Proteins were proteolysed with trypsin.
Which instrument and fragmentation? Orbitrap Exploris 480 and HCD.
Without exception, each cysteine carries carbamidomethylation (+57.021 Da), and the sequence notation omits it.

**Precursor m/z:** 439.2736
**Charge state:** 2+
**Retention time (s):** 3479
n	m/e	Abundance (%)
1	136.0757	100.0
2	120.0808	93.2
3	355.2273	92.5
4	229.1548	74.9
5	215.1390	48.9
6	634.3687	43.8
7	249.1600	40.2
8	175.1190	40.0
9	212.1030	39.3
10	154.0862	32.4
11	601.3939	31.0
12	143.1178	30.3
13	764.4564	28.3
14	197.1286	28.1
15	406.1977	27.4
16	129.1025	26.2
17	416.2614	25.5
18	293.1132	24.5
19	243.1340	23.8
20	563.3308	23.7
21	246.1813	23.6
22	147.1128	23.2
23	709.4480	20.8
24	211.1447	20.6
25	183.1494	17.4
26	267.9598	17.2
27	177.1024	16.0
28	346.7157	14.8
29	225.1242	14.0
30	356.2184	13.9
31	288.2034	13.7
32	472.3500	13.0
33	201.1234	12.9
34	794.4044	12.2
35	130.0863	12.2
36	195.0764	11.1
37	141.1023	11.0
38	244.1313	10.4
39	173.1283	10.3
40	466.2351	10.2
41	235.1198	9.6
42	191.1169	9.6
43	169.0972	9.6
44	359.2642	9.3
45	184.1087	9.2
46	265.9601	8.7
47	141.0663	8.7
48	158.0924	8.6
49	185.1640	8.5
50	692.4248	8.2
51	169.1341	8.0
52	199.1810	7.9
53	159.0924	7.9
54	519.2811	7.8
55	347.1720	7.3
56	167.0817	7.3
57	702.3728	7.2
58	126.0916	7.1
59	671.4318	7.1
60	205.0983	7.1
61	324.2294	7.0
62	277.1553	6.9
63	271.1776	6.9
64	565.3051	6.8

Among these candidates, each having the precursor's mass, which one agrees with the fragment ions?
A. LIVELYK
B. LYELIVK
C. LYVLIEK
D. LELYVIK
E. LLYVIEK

It is B, LYELIVK.

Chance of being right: 0.99
Explained peaks: y1-H2O at 129.1025, y1-NH3 at 130.0863, Imm-Y at 136.0757, y1 at 147.1128, y2-NH3 at 229.1548, y2 at 246.1813, a2 at 249.1600, b2 at 277.1553, int(ELI) at 356.2184, y3 at 359.2642, b3 at 406.1977, y4 at 472.3500, b4 at 519.2811, y5 at 601.3939, y6 at 764.4564